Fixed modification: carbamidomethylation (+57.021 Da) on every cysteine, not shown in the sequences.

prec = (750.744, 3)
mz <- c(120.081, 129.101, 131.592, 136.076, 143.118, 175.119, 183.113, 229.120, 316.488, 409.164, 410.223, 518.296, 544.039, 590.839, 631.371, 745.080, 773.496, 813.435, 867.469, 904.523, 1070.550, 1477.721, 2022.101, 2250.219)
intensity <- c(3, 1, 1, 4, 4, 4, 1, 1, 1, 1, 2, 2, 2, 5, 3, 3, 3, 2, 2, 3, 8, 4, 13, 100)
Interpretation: LDLAGRDLTDYLMK(me)ILTER (40%)
Peak labels: parent (2250.219), y17 (2022.101), b10 (1070.550), y9 2+ (590.839), y1 (175.119), Y immonium (136.076), b13 (1477.721), y5 (631.371), y7 (904.523), parent-NH3 3+ (745.080), y6 (773.496), y4 (518.296), b2 (229.120)

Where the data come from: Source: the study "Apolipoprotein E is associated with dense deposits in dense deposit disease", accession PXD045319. The sample was sourced from Homo sapiens. Sample conditions: material: laser-microdissected glomeruli (FFPE kidney biopsy). The proteins had been digested by trypsin.